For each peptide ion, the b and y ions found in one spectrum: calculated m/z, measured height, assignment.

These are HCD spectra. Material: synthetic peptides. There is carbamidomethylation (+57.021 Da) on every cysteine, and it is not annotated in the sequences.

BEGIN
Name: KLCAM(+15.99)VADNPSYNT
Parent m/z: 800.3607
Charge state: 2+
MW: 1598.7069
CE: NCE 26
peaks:
120.066,0.05(y1) 234.108,0.61(y2) 242.186,0.04(b2) 395.701,0.03(b7^2) 397.172,0.15(y3) 402.217,0.09(b3) 453.215,0.03(b8^2) 473.254,0.07(b4)
484.204,0.02(y4) 510.236,0.24(b9^2) 558.762,0.10(b10^2) 581.257,0.69(y5) 602.278,0.18(b11^2) 620.289,0.12(b5) 683.810,0.05(b12^2) 695.299,0.07(y6)
719.358,0.36(b6) 740.832,0.13(b13^2) 790.395,0.25(b7) 881.364,0.03(y8) 905.422,0.31(b8) 980.432,0.01(y9) 1019.465,1.00(b9) 1116.518,0.03(b10)
1203.550,0.32(b11) 1366.613,0.19(b12)
END

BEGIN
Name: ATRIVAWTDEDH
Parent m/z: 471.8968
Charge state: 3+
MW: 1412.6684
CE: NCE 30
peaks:
156.077,0.51(y1) 173.092,0.05(b2) 271.104,0.31(y2) 308.614,0.06(y5^2) 329.193,0.10(b3) 400.146,0.19(y3) 442.277,0.10(b4) 515.173,0.51(y4)
541.346,0.37(b5) 612.383,1.00(b6) 616.221,0.71(y5) 798.462,0.19(b7) 802.300,0.12(y6) 873.337,0.08(y7)
END

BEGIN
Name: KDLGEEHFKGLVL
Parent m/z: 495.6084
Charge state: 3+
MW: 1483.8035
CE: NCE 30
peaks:
132.102,1.00(y1) 231.170,0.31(y2) 244.129,0.11(b2) 357.213,0.06(b3) 405.193,0.08(b7^2) 407.253,0.08(y7^2) 414.235,0.16(b4) 471.774,0.04(y8^2)
478.727,0.05(b8^2) 529.371,0.02(y5) 536.295,0.02(y9^2) 542.775,0.18(b9^2) 543.277,0.20(b5) 564.806,0.10(y10^2) 571.285,0.25(b10^2) 621.348,0.14(y11^2)
627.828,0.70(b11^2) 672.320,0.11(b6) 676.439,0.05(y6) 677.362,0.51(b12^2) 678.862,0.20(y12^2) 809.379,0.07(b7) 956.447,0.07(b8)
END

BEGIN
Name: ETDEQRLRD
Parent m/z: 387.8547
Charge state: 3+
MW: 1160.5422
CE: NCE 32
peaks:
134.045,0.05(y1) 280.169,0.05(y4^2) 290.146,0.09(y2) 344.198,0.40(y5^2) 403.230,0.15(y3) 408.720,0.79(y6^2) 436.709,0.02(b7^2) 466.233,1.00(y7^2)
516.757,0.20(y8^2)
END

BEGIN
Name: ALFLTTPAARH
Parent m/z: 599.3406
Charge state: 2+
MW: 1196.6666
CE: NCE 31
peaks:
156.077,0.28(y1) 185.128,0.33(b2) 276.156,0.07(y5^2) 312.178,0.03(y2) 326.680,0.03(y6^2) 332.197,0.60(b3) 377.204,0.04(y7^2) 383.215,0.03(y3)
433.746,0.06(y8^2) 454.252,0.03(y4) 507.280,0.14(y9^2) 546.329,0.04(b5) 551.305,0.93(y5) 647.376,0.02(b6) 652.353,0.48(y6) 753.400,1.00(y7)
866.484,0.37(y8) 1013.553,0.22(y9) 1042.604,0.04(b10)
END

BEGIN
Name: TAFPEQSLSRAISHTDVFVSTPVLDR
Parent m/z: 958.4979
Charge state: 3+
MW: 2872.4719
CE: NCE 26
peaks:
173.092,0.33(b2) 175.119,0.33(y1) 320.160,0.17(b3) 599.351,0.28(y5) 700.399,0.28(y6) 743.388,0.06(y13^2) 763.392,0.17(b14^2) 786.904,0.22(y14^2)
787.431,0.78(y7) 813.915,0.28(b15^2) 843.446,0.06(y15^2) 871.429,0.72(b16^2) 886.499,0.56(y8) 920.963,0.50(b17^2) 994.497,0.39(b18^2) 1000.532,0.11(y18^2)
1033.568,0.83(y9) 1044.031,0.17(b19^2) 1057.074,0.11(y19^2) 1087.547,0.11(b20^2) 1100.590,0.11(y20^2) 1132.636,0.33(y10) 1164.619,0.11(y21^2) 1229.140,0.11(y22^2)
1247.663,0.33(y11) 1277.667,1.00(y23^2) 1301.685,0.22(b12) 1348.711,0.28(y12) 1351.201,0.17(y24^2) 1388.717,0.17(b13)
END

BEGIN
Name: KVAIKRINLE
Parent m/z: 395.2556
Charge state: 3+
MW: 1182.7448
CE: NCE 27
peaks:
148.060,1.00(y1) 228.171,0.05(b2) 261.145,0.19(y2) 299.208,0.05(b3) 348.748,0.01(b6^2) 386.737,0.04(y6^2) 412.292,0.04(b4) 443.279,0.10(y7^2)
462.311,0.56(b8^2) 478.798,0.54(y8^2) 518.853,0.55(b9^2) 528.332,0.88(y9^2) 644.373,0.06(y5) 772.468,0.11(y6) 885.552,0.04(y7) 923.615,0.02(b8)
956.589,0.02(y8)
END

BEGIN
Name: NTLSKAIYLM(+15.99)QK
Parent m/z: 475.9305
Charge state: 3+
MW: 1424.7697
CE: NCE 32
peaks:
147.113,0.21(y1) 216.098,0.24(b2) 268.149,0.04(y4^2) 275.171,0.19(y2) 349.681,0.11(y5^2) 416.214,0.02(b4) 422.207,0.59(y3) 441.741,0.02(y7^2)
505.789,0.20(y8^2) 535.291,0.82(y4) 544.309,0.05(b5) 549.305,0.30(y9^2) 605.847,0.19(y10^2) 615.346,0.15(b6) 698.354,1.00(y5) 728.430,0.04(b7)
811.438,0.33(y6) 882.475,0.49(y7) 1010.570,0.04(y8) 1097.602,0.05(y9)
END

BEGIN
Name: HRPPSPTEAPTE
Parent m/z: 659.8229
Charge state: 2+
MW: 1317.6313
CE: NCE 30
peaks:
148.060,0.04(y1) 249.108,0.15(y2) 294.167,0.49(b2) 346.161,1.00(y3) 387.206,0.03(b7^2) 417.198,0.18(y4) 451.728,0.19(b8^2) 487.246,0.51(b9^2)
535.773,0.19(b10^2) 575.305,0.04(b5) 586.296,0.17(b11^2) 647.288,0.03(y6) 744.341,0.08(y7) 773.405,0.06(b7) 902.448,0.35(b8) 973.485,0.86(b9)
1025.479,0.32(y10) 1181.580,0.05(y11)
END